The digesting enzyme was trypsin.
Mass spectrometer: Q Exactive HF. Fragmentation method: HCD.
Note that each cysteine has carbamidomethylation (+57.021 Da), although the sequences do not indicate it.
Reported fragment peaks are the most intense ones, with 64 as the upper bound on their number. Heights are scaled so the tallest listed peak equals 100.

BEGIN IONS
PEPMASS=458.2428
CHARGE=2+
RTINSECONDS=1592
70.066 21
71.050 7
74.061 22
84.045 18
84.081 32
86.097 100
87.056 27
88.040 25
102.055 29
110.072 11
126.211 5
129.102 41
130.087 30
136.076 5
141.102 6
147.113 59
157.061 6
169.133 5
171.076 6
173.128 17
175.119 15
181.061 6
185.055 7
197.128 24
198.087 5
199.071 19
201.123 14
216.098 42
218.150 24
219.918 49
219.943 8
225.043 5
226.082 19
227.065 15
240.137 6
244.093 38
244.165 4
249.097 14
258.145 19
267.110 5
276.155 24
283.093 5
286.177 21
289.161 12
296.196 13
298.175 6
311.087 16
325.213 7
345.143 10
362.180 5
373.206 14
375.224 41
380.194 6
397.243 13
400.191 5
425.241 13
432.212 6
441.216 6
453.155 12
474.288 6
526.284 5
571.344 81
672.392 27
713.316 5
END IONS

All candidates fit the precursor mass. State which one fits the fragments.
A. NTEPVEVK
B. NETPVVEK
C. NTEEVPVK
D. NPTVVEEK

Which one? B, NETPVVEK. b and y ion matches: 7 for A, 9 for B, 5 for C and 2 for D.

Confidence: 99%
Peak annotations: 147.113: y1; 276.155: y2; 375.224: y3; 474.288: y4; 571.344: y5; 286.177: y5++; 672.392: y6; 244.093: b2; 345.143: b3; 129.102: y1-H2O; 130.087: y1-NH3; 258.145: y2-H2O; 226.082: b2-H2O; 227.065: b2-NH3; 87.056: a1; 216.098: a2; 169.133: PV-CO internal; 197.128: PV internal; 296.196: PVV internal; 298.175: TPV internal; 397.243: TPVV internal; 425.241: PVVE internal; 70.066: P immonium; 74.061: T immonium; 84.045: E-H2O immonium; 84.081: K-NH3 immonium; 102.055: E immonium